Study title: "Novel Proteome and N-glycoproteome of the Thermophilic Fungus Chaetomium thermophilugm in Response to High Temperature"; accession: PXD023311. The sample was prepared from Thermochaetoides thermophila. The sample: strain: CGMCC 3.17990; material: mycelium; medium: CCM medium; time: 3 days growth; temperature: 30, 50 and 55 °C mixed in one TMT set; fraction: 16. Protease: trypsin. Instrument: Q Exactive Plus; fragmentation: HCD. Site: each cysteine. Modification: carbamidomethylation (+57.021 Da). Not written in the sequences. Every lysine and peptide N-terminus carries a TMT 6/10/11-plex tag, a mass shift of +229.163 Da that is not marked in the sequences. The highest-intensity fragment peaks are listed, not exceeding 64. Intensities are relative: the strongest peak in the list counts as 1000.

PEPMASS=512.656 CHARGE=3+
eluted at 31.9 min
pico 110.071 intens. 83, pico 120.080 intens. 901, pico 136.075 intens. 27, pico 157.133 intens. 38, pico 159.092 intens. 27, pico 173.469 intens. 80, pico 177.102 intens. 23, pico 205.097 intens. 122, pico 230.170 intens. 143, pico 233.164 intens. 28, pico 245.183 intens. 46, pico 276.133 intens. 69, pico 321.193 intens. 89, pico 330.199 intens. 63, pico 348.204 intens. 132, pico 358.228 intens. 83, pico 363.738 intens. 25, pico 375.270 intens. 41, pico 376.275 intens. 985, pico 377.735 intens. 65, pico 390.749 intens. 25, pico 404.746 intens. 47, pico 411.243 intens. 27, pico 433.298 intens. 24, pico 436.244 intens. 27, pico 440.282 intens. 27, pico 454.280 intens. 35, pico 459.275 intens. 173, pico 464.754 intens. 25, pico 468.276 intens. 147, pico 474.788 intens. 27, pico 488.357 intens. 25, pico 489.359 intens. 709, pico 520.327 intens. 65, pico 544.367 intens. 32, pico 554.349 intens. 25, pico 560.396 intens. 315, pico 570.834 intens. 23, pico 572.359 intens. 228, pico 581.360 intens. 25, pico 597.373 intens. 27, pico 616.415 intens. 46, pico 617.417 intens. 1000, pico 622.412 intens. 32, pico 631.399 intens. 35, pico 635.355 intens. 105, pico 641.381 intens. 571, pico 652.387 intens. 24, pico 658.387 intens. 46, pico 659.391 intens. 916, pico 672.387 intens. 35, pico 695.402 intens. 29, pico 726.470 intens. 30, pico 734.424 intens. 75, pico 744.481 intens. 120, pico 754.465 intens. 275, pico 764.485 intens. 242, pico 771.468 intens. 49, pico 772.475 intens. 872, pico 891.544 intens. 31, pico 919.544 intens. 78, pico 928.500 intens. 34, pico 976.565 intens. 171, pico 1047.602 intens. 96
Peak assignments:
y(1)	376.275
y(2)	489.359
y(2)^2	245.183
y(3)	560.396
y(4)	617.417
y(5)	764.485
b(1)	358.228
b(2)	459.275
b(3)	572.359
b(4)	659.391
b(5)	772.475
b(6)	919.544
b(7)	976.565
b(8)	1047.602
y(9)-17^2	581.360
b(3)-18	554.349
b(4)-18	641.381
b(5)-18	754.465
a(3)	544.367
a(4)	631.399
a(5)	744.481
a(6)	891.544
FG-28 internal	177.102
FG internal	205.097
FGA internal	276.133
imm(F)	120.080
tag ion	230.170
ID: QTLSLFGALK
Match probability: 99%
Modified residues: only the fixed ones | Explained intensity: 83% | Backbone bonds with an ion: 9 of 9 | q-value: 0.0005 | Order not fixed by the main ion series: none